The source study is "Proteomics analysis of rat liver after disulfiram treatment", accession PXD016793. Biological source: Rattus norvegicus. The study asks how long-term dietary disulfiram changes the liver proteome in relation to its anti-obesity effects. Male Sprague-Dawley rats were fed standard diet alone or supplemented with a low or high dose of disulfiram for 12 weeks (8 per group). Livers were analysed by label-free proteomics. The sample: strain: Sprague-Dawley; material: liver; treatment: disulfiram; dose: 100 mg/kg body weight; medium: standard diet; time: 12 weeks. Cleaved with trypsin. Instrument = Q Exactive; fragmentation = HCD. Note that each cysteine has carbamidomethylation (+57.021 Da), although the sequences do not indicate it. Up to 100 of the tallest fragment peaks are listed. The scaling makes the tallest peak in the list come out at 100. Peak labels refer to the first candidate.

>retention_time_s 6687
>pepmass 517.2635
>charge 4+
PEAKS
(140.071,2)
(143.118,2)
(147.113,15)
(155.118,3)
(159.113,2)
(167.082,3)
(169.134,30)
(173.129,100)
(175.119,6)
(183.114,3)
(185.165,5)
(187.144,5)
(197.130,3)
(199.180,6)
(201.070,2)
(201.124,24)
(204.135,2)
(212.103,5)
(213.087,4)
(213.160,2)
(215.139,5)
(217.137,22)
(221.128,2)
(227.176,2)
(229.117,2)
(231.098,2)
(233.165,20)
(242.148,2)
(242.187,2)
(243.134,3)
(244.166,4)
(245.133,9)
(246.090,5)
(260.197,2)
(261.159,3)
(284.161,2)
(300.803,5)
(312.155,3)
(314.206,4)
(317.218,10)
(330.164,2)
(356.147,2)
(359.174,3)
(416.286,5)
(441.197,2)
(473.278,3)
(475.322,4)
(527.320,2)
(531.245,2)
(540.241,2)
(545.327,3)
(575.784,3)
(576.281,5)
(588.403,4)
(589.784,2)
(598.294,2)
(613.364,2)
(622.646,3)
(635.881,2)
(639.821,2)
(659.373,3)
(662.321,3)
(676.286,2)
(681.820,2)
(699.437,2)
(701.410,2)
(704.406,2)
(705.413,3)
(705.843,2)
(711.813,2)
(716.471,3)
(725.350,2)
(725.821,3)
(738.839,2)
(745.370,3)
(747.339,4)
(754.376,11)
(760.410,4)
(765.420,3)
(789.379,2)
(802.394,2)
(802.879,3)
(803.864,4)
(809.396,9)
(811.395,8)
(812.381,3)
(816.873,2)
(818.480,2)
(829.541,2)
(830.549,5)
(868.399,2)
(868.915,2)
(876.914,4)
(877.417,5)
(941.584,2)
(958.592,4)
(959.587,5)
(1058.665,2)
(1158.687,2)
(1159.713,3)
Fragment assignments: no assignments
Putative peptide: no peptide assigned
Neutral mass: 2065.025 Da